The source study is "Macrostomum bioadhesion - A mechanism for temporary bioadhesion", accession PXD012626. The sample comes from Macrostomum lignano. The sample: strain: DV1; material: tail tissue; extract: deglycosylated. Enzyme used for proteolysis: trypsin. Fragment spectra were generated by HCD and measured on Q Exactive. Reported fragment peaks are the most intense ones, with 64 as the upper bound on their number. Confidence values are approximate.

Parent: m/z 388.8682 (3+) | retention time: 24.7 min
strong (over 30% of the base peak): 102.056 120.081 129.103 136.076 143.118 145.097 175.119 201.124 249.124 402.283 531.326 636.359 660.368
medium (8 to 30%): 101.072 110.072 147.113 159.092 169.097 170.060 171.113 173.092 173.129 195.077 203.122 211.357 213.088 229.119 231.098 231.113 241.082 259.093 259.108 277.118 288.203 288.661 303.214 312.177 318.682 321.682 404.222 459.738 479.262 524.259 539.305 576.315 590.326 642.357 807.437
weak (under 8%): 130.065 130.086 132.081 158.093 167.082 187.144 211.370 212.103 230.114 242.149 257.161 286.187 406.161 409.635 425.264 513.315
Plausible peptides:
1. VEEFEEVKR (0.99)
Molecular formula: C51H81N13O18
Monoisotopic mass: 1163.5823 Da
Stretches of unproven order: V1-E2
Peak identities: [(120.081, "immonium F"), (175.119, "y1+"), (660.368, "y5+"), (201.124, "a2+"), (531.326, "y4+"), (102.056, "immonium E"), (402.283, "y3+"), (807.437, "y6+"), (303.214, "y2+"), (404.222, "y6++"), (229.119, "b2+"), (321.682, "y5-H2O++"), (459.738, "y7-H2O++"), (524.259, "y8-H2O++"), (642.357, "y5-H2O+"), (406.161, "int(EEF)"), (158.093, "y1-NH3+"), (286.187, "y2-NH3+"), (257.161, "y4-H2O++"), (513.315, "y4-H2O+")]
Probably co-isolated: TAGLADPNLHR [z=3] - b2+ 173.092, b3+ 230.114, y2+ 312.177, y3+ 425.264, y4+ 539.305, y5+ 636.359